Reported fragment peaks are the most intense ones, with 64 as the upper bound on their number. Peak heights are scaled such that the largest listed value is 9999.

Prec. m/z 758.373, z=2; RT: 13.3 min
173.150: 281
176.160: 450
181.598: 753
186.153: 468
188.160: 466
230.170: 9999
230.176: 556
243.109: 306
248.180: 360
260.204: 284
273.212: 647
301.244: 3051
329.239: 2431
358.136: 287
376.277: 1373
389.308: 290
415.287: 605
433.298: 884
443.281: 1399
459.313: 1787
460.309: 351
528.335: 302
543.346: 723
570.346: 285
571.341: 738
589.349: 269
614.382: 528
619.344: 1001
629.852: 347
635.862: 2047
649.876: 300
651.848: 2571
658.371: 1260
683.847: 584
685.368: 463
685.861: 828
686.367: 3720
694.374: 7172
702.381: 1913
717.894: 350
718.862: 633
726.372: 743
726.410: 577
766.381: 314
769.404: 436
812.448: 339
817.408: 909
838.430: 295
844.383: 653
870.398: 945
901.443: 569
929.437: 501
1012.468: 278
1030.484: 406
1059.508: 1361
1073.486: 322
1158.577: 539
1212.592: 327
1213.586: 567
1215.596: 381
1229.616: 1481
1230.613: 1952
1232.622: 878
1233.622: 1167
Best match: [TMT6plex]-VNQDM[Oxidation]C[Carbamidomethyl]M[Oxidation]K[TMT6plex]
Est. probability: 0.99
PTMs: a TMT 6/10/11-plex tag on the N-terminus, oxidation on M5, carbamidomethylation on C6, oxidation on M7 and a TMT 6/10/11-plex tag on K8
Formula: C55[13C]8H108N14[15N]2O20S3
Explained intensity: 44%
Bonds covered: 5 of 7
Species: Rattus norvegicus
Order not fixed by the main ion series: M5-M7
Interpreted peaks:
173.150: 281 "?"
176.160: 450 "?"
181.598: 753 "?"
186.153: 468 "?"
188.160: 466 "?"
230.170: 9999 "whole tag"
230.176: 556 "?"
243.109: 306 "?"
248.180: 360 "?"
260.204: 284 "?"
273.212: 647 "?"
301.244: 3051 "a1"
329.239: 2431 "b1"
358.136: 287 "internal-NQD"
376.277: 1373 "y1"
389.308: 290 "?"
415.287: 605 "a2"
433.298: 884 "?"
443.281: 1399 "b2"
459.313: 1787 "y2-CH4SO"
460.309: 351 "?"
528.335: 302 "?"
543.346: 723 "a3"
570.346: 285 "?"
571.341: 738 "b3"
589.349: 269 "?"
614.382: 528 "?"
619.344: 1001 "y3-CH4SO"
629.852: 347 "?"
635.862: 2047 "?"
649.876: 300 "?"
651.848: 2571 "?"
658.371: 1260 "a4"
683.847: 584 "?"
685.368: 463 "?"
685.861: 828 "?"
686.367: 3720 "b4"
694.374: 7172 "?"
702.381: 1913 "?"
717.894: 350 "?"
718.862: 633 "?"
726.372: 743 "precursor-CH4SO^2+"
726.410: 577 "?"
766.381: 314 "y4-CH4SO"
769.404: 436 "b5-CH4SO"
812.448: 339 "?"
817.408: 909 "?"
838.430: 295 "?"
844.383: 653 "?"
870.398: 945 "?"
901.443: 569 "?"
929.437: 501 "b6-CH4SO"
1012.468: 278 "?"
1030.484: 406 "?"
1059.508: 1361 "?"
1073.486: 322 "?"
1158.577: 539 "?"
1212.592: 327 "?"
1213.586: 567 "?"
1215.596: 381 "?"
1229.616: 1481 "?"
1230.613: 1952 "?"
1232.622: 878 "?"
1233.622: 1167 "?"

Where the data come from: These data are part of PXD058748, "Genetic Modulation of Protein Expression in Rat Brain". Species: Rattus norvegicus. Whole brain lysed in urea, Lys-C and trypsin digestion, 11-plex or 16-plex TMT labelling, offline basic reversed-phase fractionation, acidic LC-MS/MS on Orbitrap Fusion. The sample: material: whole brain. Digest: trypsin. The mass spectrometer used was Orbitrap Fusion, with HCD as the fragmentation method.